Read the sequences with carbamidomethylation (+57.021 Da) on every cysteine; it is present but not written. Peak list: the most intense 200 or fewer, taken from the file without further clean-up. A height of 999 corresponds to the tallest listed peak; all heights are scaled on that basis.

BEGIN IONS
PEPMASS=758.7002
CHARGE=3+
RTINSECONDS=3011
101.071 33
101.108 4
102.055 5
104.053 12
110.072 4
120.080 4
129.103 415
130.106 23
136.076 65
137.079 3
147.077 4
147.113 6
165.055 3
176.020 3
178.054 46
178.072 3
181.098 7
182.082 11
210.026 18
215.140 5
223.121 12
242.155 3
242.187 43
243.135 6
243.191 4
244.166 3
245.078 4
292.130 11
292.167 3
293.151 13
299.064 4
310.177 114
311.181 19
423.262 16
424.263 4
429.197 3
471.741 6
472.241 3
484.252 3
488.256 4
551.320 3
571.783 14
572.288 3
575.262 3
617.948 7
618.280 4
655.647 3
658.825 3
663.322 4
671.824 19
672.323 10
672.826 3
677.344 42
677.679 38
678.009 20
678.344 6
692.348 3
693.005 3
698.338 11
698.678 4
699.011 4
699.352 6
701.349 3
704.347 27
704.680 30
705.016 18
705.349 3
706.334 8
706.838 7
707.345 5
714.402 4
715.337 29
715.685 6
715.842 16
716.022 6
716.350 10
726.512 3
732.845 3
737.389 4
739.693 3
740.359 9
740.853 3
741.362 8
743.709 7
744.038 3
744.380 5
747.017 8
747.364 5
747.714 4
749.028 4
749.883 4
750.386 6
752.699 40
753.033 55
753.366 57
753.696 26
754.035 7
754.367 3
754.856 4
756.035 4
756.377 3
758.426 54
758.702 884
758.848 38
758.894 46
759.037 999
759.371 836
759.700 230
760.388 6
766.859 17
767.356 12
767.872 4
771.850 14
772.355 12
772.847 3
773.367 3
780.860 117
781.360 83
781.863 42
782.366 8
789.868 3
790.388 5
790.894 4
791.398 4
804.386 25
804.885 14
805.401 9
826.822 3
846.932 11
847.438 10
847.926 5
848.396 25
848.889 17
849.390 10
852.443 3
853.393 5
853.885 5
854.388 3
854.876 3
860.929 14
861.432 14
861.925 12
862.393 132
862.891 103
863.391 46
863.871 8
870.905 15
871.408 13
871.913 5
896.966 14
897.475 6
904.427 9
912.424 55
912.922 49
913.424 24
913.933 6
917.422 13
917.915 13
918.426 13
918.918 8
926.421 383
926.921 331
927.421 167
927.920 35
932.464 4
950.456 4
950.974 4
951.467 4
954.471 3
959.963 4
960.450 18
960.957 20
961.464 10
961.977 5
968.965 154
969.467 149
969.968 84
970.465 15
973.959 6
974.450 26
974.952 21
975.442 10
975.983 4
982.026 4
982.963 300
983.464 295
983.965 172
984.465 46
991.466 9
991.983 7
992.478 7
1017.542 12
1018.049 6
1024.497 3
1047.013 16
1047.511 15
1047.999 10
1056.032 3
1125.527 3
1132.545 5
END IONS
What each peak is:
p(3+)+i	759.037
p(3+)	758.702
p(3+)+2i	759.371
b16(2+)	926.421
b16(2+)+i	926.921
b17(2+)	982.963
b17(2+)+i	983.464
p(3+)+3i	759.700
b17(2+)+2i	983.965
b16(2+)+2i	927.421
b15(2+)	862.393
b14(2+)	780.860
y2	310.177
b15(2+)+i	862.891
b14(2+)+i	781.360
immonium Y	136.076
p-H2O(3+)+2i	753.366
p-H2O(3+)+i	753.033
b15(2+)+2i	863.391
b17(2+)+3i	984.465
internal IK	242.187
b14(2+)+2i	781.863
y17(3+)	677.344
p-H2O(3+)	752.699
y17(3+)+i	677.679
b16(2+)+3i	927.920
immonium Q	101.071
b13(2+)	715.337
b17-NH3(2+)	974.450
p-H2O(3+)+3i	753.696
b17-NH3(2+)+i	974.952
y17(3+)+2i	678.009
b12(2+)	671.824
y2+i	311.181
y3	423.262
b13(2+)+i	715.842
b18(2+)	1047.013
b18(2+)+i	1047.511
b14-H2O(2+)	771.850
b10(2+)	571.783
b16-H2O(2+)	917.422
y2-NH3	293.151
immonium M	104.053
b14-H2O(2+)+i	772.355
internal YQ	292.130
y1	182.082
b12(2+)+i	672.323
y18(3+)+2i	716.350
b14(2+)+3i	782.366
b13-H2O(2+)	706.334
b13-H2O(2+)+i	706.838
y18(3+)+i	716.022
y17(3+)+3i	678.344
b17-H2O(2+)	973.959
b6	699.352
b8(2+)	471.741
y18(3+)	715.685
b13-H2O(2+)+2i	707.345
a1	102.055
b15-H2O(2+)	853.393
y9	1132.545
y7	932.464
internal IK+i	243.191
y2-NH3(2+)	147.077
y3+i	424.263
b2	245.078
y16-NH3(2+)	950.456
immonium K	101.108
b12(2+)+2i	672.826
y4	551.320
immonium Y+i	137.079
y2-H2O	292.167
b8(2+)+i	472.241
b10(2+)+i	572.288
b4	429.197
b10-NH3	1125.527
Plausible peptides:
  EDIANRSRAEAESMYQIKY: 0.98
Modifications: none
Molecular formula: C96H152N28O34S
Share of listed intensity explained: 76%
Bond coverage: 13 of 18
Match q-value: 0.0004
Source protein: Keratin, type II cytoskeletal 8 (KRT8, P05787)
Organism: Homo sapiens
Precursor neutral mass: 2273.079 Da
Residues the ladder does not order: I3-A4, N5-R6, S7-R8, A9-E10, A11-E12

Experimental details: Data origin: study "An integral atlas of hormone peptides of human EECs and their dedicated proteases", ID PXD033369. The sample is from Homo sapiens. Recorded for this sample: genotype: wild type. Take into account that no protease digestion was applied to these peptides. MS/MS acquired on Orbitrap Exploris 480.